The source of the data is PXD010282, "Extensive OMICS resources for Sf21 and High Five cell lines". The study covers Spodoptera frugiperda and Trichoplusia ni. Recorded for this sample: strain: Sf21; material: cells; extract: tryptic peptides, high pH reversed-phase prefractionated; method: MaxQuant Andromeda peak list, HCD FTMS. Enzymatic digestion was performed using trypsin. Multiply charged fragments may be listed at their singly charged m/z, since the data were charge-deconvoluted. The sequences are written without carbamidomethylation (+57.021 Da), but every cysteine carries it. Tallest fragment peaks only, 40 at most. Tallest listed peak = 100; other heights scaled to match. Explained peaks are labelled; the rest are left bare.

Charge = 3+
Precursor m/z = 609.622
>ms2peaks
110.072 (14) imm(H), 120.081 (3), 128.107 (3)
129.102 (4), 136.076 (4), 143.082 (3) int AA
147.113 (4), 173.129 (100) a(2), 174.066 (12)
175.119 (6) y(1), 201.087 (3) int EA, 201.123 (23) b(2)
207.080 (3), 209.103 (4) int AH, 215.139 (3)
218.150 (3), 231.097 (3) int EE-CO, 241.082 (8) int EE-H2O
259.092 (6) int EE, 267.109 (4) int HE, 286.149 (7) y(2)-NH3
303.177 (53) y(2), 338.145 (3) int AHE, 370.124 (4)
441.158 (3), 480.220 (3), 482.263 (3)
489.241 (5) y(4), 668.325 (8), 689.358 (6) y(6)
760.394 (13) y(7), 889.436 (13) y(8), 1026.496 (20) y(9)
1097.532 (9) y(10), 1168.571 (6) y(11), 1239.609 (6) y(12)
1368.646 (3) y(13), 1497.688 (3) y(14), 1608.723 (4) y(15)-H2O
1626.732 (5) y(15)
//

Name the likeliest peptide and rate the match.
SLEEEAAAHEASLADQR, probability 99%

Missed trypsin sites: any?
None were missed.